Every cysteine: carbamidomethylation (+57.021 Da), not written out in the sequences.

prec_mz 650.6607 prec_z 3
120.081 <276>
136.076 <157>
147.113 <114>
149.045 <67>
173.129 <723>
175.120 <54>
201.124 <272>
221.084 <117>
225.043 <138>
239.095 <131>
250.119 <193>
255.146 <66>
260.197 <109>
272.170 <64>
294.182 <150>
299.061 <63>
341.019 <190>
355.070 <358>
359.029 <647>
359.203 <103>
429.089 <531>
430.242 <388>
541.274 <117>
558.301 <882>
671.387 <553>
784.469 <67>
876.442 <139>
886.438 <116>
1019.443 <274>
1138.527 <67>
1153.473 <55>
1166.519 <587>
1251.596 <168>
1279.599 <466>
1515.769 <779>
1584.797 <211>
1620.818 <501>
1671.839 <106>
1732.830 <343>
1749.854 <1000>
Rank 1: SLESW(+15.99)RDEFLIQASPR
Confidence in the match: likely, 70%
Peak assignments: [(175.120, "y1"), (272.170, "y2"), (359.203, "y3"), (430.242, "y4"), (558.301, "y5"), (671.387, "y6"), (784.469, "y7"), (1620.818, "y13"), (1749.854, "y14"), (201.124, "b2"), (1019.443, "b8"), (1166.519, "b9"), (1279.599, "b10"), (255.146, "y2-17"), (541.274, "y5-17"), (1515.769, "y12-18"), (1732.830, "y14-17"), (173.129, "a2"), (1138.527, "a9"), (1251.596, "a10"), (120.081, "immonium F")]

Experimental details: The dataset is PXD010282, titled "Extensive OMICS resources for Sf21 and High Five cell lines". Species in the dataset: Spodoptera frugiperda and Trichoplusia ni. The digesting enzyme was trypsin. Fragments with a clear isotope pattern were recalculated as singly charged ions.